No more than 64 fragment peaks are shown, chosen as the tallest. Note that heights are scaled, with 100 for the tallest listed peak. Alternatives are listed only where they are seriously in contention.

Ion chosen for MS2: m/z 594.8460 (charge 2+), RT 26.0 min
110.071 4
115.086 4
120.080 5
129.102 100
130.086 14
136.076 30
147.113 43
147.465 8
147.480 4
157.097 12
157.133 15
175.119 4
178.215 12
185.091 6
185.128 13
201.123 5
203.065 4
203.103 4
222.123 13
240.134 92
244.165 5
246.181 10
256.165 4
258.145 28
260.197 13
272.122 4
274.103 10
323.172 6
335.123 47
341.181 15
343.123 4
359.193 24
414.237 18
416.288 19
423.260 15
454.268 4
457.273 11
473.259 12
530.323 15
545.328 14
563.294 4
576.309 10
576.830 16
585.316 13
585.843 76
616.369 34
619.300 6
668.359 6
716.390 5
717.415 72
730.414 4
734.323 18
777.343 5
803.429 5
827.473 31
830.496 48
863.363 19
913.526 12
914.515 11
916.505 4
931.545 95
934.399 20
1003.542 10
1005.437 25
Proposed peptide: EKTLTAEGLVK
ID confidence: almost certain
Modifications: none
Share of listed intensity explained: 59%
Residues the ladder does not order: G8-L9
Peak labels: 129.102 is y1-18, 130.086 is y1-17, 147.113 is y1, 240.134 is b2-18, 246.181 is y2, 258.145 is b2, 341.181 is b3-18, 359.193 is b3, 416.288 is y4, 454.268 is b4-18, 457.273 is y9-18^2, 530.323 is y10^2, 545.328 is y5, 585.843 is p-18^2, 616.369 is y6, 717.415 is y7, 830.496 is y8, 914.515 is y9-17, 931.545 is y9

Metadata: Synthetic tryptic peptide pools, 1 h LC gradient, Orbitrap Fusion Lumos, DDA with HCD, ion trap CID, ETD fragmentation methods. Recorded for this sample: run type: standard; material: synthetic tryptic peptide pool. Which fragmentation method? HCD. No biological sample was used; the peptides were synthesised.